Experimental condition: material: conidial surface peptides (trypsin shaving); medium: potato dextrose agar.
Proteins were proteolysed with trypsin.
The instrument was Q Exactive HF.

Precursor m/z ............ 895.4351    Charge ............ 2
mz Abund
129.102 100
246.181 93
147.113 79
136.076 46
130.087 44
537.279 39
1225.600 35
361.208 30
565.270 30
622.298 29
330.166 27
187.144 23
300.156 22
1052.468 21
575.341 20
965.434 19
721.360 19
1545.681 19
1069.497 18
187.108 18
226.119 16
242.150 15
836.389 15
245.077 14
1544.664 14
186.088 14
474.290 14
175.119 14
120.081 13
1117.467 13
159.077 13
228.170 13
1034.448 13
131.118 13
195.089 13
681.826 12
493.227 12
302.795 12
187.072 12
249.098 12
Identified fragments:
ion	m/z
y1-H2O	129.10
y1-NH3	130.09
Imm-Y	136.08
y1	147.11
a2	159.08
b2	187.07
internal HG	195.09
y2-H2O	228.17
internal LQ	242.15
internal DE	245.08
y2	246.18
b3	300.16
internal TLD	330.17
y3	361.21
y4	474.29
internal YTLD	493.23
a5	537.28
b5	565.27
y5	575.34
b6	622.30
y12++	681.83
b7	721.36
b8	836.39
b9	965.43
b10-H2O	1034.45
b10	1052.47
y9	1069.50
y11	1225.60
b14	1544.66
b14 13C	1545.68
Assignment: ADLQHGVDESYTLDVK
Confidence: 0.99
Also possible: none close
Modifications: none | Elemental formula: C77H120N20O29 | Calculated monoisotopic mass: 1788.8530 Da | Error: +1.5 ppm | Intensity explained: 85% | Bond coverage: 14 of 15 | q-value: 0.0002 | Residues whose order the peaks leave open: A1-D2